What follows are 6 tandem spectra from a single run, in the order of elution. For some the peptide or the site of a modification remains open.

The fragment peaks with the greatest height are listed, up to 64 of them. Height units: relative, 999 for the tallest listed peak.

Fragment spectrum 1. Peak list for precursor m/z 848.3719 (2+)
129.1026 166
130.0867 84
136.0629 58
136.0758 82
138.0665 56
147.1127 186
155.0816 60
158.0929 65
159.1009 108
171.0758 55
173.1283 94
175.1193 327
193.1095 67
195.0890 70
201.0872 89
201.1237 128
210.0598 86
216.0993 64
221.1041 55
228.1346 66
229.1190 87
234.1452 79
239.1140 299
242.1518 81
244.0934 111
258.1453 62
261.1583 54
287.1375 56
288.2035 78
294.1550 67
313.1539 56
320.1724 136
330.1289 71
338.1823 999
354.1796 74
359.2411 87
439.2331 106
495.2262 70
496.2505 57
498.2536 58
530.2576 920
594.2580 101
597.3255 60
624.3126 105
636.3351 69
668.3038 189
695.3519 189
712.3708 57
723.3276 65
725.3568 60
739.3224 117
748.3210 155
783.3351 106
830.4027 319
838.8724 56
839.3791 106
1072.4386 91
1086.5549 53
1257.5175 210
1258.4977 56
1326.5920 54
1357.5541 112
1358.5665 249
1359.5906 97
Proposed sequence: VTHTGQAW[Dioxidation]DQSDYR, probable
Calculated monoisotopic mass: 1694.7285 Da
Peak assignments:
m/z 338.1823: b3
m/z 175.1193: y1
m/z 239.1140: int(TH)
m/z 1358.5665: b12
m/z 1257.5175: y10
m/z 695.3519: b7
m/z 668.3038: y5
m/z 748.3210: y12 2+
m/z 320.1724: b3-H2O
m/z 201.1237: b2
m/z 739.3224: y12-H2O 2+
m/z 244.0934: int(DQ)
m/z 839.3791: precursor-H2O 2+
m/z 439.2331: b4
m/z 783.3351: y6
m/z 624.3126: b6
m/z 173.1283: a2
m/z 1072.4386: y8
m/z 136.0758: imm Y
m/z 158.0929: y1-NH3
m/z 216.0993: int(QS)
m/z 496.2505: b5
m/z 287.1375: int(TGQ)
m/z 221.1041: int(TH-H2O)

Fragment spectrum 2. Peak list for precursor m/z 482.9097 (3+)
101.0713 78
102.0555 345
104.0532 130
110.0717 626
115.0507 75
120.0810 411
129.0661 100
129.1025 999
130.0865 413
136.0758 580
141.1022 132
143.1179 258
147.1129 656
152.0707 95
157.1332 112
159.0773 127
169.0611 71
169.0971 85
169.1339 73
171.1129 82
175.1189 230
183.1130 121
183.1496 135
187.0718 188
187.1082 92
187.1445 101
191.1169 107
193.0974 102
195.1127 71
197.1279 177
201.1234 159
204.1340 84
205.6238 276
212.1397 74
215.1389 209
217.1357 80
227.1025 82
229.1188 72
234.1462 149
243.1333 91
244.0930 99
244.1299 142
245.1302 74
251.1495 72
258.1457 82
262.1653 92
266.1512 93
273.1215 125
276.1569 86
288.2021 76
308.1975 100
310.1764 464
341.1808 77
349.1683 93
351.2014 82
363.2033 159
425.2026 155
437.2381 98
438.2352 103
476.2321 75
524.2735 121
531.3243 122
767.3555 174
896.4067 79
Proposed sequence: GK[Carboxymethyl]PPIEGGEVDYK, likely
Peak assignments:
m/z 129.1025: y1-H2O
m/z 147.1129: y1
m/z 136.0758: imm Y
m/z 310.1764: y2
m/z 130.0865: y1-NH3
m/z 102.0555: imm E
m/z 767.3555: y7
m/z 425.2026: y3
m/z 244.1299: b2
m/z 524.2735: y4
m/z 438.2352: b4
m/z 308.1975: int(PPI)
m/z 244.0930: int(EGG)
m/z 437.2381: int(PPIE)
m/z 227.1025: b2-NH3
m/z 896.4067: y8
m/z 341.1808: b3

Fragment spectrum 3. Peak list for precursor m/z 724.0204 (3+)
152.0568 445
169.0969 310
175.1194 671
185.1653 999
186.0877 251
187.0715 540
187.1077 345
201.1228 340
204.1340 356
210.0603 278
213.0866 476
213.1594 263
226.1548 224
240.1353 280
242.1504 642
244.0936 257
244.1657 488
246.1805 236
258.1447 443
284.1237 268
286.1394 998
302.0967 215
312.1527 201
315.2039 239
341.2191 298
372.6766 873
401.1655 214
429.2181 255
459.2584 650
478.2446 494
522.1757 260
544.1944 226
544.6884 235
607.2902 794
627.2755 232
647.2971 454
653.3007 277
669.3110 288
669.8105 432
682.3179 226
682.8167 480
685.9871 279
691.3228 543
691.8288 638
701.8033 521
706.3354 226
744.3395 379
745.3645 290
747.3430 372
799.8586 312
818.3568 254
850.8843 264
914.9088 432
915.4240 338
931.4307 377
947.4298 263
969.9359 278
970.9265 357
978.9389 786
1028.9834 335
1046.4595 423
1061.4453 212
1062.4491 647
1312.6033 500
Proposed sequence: LVQQNVRDEDDLHEAMTR via the M+1 peak, confident
Calculated monoisotopic mass: 2168.0280 Da
Peak assignments:
m/z 185.1653: a2
m/z 372.6766: y6 2+
m/z 607.2902: y5
m/z 978.9389: y16 2+
m/z 175.1194: y1
m/z 1312.6033: b11
m/z 478.2446: y4
m/z 914.9088: y15 2+
m/z 744.3395: y6
m/z 341.2191: b3
m/z 685.9871: y17 3+
m/z 969.9359: y16-H2O 2+
m/z 850.8843: y14 2+
m/z 947.4298: b16 2+
m/z 213.1594: b2
m/z 429.2181: y7 2+

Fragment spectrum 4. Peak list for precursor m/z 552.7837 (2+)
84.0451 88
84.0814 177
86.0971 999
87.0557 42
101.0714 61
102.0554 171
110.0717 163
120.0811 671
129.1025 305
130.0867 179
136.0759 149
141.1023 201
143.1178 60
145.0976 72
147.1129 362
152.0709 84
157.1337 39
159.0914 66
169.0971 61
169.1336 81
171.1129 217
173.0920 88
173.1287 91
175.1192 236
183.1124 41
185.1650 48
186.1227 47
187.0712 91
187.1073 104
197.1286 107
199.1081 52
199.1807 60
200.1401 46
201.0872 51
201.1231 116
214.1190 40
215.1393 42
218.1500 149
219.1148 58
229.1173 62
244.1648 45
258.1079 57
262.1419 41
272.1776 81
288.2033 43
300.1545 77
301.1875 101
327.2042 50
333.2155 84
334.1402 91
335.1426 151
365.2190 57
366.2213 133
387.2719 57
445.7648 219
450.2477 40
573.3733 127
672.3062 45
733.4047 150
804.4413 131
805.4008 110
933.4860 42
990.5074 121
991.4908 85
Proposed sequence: IWDLEDK[Carboxymethyl]K, possible; else LWDLEDK[Carboxymethyl]K, unlikely
I/L variants: identical fragment masses.
Peak assignments for the leading candidate:
m/z 86.0971: imm L/I
m/z 147.1129: y1
m/z 129.1025: y1-H2O
m/z 130.0867: y1-NH3
m/z 84.0814: imm K-NH3
m/z 102.0554: imm E
m/z 805.4008: y6
m/z 84.0451: imm E-H2O
m/z 991.4908: y7
m/z 333.2155: y2
m/z 272.1776: a2
m/z 159.0914: imm W

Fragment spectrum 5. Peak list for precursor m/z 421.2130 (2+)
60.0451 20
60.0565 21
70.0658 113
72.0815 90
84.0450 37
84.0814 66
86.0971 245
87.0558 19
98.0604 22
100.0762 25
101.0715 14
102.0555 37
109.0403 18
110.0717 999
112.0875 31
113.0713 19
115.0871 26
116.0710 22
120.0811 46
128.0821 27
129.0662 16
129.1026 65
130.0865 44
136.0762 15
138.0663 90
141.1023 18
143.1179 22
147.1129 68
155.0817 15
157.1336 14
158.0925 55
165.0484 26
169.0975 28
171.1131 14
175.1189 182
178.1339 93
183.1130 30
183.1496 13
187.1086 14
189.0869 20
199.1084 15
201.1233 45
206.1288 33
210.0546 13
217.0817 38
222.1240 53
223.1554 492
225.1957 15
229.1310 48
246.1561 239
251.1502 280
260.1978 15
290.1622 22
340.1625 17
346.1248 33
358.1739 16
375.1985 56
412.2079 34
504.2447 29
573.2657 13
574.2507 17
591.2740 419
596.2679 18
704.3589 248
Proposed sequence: HLSEEAR, confident
Calculated monoisotopic mass: 840.4090 Da
Peak assignments:
m/z 110.0717: imm H
m/z 223.1554: a2
m/z 591.2740: y5
m/z 251.1502: b2
m/z 704.3589: y6
m/z 86.0971: imm L/I
m/z 246.1561: y2
m/z 175.1189: y1
m/z 375.1985: y3
m/z 158.0925: y1-NH3
m/z 229.1310: y2-NH3
m/z 201.1233: int(LS)
m/z 217.0817: int(SE)
m/z 102.0555: imm E
m/z 84.0450: imm E-H2O
m/z 412.2079: precursor-H2O 2+
m/z 346.1248: int(SEE)
m/z 112.0875: imm R-NH3
m/z 183.1130: int(LS-H2O)
m/z 504.2447: y4
m/z 60.0451: imm S
m/z 189.0869: int(SE-CO)
m/z 596.2679: b5
m/z 574.2507: y5-NH3
m/z 358.1739: y3-NH3
m/z 573.2657: y5-H2O

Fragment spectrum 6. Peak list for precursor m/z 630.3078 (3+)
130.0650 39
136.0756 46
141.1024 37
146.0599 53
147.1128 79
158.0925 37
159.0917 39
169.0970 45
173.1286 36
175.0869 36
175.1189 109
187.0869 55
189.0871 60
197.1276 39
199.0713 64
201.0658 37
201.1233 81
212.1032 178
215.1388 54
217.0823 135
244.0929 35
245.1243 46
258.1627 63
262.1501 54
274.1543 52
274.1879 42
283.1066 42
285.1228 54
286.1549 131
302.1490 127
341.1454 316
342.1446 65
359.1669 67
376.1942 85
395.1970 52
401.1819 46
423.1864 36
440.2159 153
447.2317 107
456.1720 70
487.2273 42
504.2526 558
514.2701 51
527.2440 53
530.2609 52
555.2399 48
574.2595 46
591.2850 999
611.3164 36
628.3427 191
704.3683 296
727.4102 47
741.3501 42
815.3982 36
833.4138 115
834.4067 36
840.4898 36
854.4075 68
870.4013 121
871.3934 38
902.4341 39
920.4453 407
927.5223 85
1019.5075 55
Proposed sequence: VW[Oxidation]LDPNEVSEISGANSR, likely; else VWLDP[Oxidation]NEVSEISGANSR, unlikely
These differ only in where the modification sits.
Peak assignments for the leading candidate:
m/z 591.2850: y6
m/z 504.2526: y5
m/z 920.4453: y9
m/z 341.1454: int(PNE)
m/z 704.3683: y7
m/z 212.1032: int(PN)
m/z 440.2159: int(LDPN)
m/z 217.0823: int(SE)
m/z 302.1490: b2
m/z 870.4013: b7
m/z 833.4138: y8
m/z 175.1189: y1
m/z 447.2317: y4
m/z 376.1942: y3
m/z 201.1233: int(IS)
m/z 456.1720: int(DPNE)
m/z 359.1669: y3-NH3
m/z 199.0713: int(SE-H2O)
m/z 189.0871: int(SE-CO)
m/z 1019.5075: y10
m/z 262.1501: y2
m/z 527.2440: int(PNEVS)
m/z 530.2609: b4
m/z 274.1543: a2
m/z 574.2595: y6-NH3
m/z 245.1243: y2-NH3
m/z 487.2273: y5-NH3
m/z 741.3501: b6
m/z 159.0917: imm W
m/z 902.4341: y9-H2O
m/z 158.0925: y1-NH3
m/z 173.1286: int(IS-CO)
m/z 815.3982: y8-H2O
m/z 244.0929: int(NE)

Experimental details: The study covers Caenorhabditis elegans and Homo sapiens. The study examines how metazoan cells clear proteins made by stop codon readthrough into the 3′UTR, involving the BAG6 chaperone complex and the ribosome collision sensor GCN1. Proteomics covers affinity pull-downs (GFP-Trap interactome and mRNA pull-down of a YFP reporter) from C. elegans and samples from human HEK293 cells. The proteins had been digested by trypsin. Spectra from Q Exactive HF, fragmentation method HCD.